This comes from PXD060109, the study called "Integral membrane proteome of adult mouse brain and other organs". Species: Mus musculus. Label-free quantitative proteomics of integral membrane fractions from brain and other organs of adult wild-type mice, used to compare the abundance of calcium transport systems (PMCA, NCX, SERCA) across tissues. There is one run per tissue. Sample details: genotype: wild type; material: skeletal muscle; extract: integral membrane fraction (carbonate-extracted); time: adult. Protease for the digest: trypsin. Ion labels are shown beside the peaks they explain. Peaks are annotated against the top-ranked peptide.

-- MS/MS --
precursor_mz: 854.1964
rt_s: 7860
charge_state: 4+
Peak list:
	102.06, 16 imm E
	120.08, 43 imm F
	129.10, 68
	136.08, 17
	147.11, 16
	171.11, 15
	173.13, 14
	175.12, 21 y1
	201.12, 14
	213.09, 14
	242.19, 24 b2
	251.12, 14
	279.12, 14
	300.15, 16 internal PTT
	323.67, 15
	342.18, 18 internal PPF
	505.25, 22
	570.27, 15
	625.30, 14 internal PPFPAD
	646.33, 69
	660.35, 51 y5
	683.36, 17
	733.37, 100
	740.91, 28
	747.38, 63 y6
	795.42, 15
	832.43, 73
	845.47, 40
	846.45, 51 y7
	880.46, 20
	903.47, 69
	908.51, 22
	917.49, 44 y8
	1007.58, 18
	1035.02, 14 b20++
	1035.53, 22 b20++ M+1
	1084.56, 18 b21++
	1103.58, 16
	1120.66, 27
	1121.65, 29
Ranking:
- LKPPFPADVGVFGC[Carbamidomethyl]PTTVANVETVAVSPTIC[Propionamide]R, 35%
- anything else, 65%
Precursor neutral mass: 3412.756 Da